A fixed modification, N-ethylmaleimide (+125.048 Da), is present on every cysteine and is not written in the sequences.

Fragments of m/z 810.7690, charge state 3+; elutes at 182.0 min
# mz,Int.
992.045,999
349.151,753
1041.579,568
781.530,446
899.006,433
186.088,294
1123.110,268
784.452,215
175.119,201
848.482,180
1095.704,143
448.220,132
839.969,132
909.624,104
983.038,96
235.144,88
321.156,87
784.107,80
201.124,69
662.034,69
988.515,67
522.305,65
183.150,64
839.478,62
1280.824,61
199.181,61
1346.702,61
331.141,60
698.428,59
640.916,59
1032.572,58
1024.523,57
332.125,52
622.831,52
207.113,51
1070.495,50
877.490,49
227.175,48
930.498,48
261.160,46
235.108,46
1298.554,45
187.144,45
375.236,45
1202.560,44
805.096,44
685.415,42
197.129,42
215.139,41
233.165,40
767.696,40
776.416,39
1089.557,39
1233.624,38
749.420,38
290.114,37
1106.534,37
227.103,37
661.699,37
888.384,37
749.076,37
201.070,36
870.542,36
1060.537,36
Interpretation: NAYVWTQGDDGKWKPALVLLR
ID confidence: secure
Other contenders: none
Molecular formula: C113H172N30O30 | Monoisotopic mass: 2429.2856 Da | Precursor error: -0.2 ppm | Intensity explained: 77% | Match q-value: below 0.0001 | Protein match: Actin-related protein 2/3 complex subunit (Arpc1, O97182) | Measured neutral mass: 2429.285 Da | Residues the ladder does not order: N1-A2, G8-D9, G11-K12, P15-L20
Explained peaks: 175.119: y1; 186.088: b2; 199.181: int LL-CO; 207.113: int AY-CO; 227.175: int LL; 235.108: int AY; 321.156: a3; 331.141: b3-H2O; 332.125: b3-NH3; 349.151: b3; 448.220: b4; 640.916: y11 2+; 698.428: y12 2+; 749.076: y19 3+; 781.530: y7; 784.452: y14 2+; 805.096: parent-NH3 3+; 839.478: y15-H2O 2+; 839.969: y15-NH3 2+; 848.482: y15 2+; 899.006: y16 2+; 909.624: y8; 983.038: y17-H2O 2+; 992.045: y17 2+; 1032.572: y18-H2O 2+; 1041.579: y18 2+; 1095.704: y9; 1123.110: y19 2+; 1280.824: y11

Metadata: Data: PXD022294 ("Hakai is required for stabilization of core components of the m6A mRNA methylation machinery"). The biological material was derived from Drosophila melanogaster. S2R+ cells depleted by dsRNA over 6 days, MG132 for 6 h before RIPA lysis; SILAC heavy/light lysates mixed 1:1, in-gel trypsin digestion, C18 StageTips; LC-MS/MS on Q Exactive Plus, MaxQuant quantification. The sample: strain: S2R+; material: cells; genotype: control knockdown (lacZ dsRNA). Protein cleavage by trypsin. The fragmentation method was HCD, and the measurements were made on Q Exactive Plus.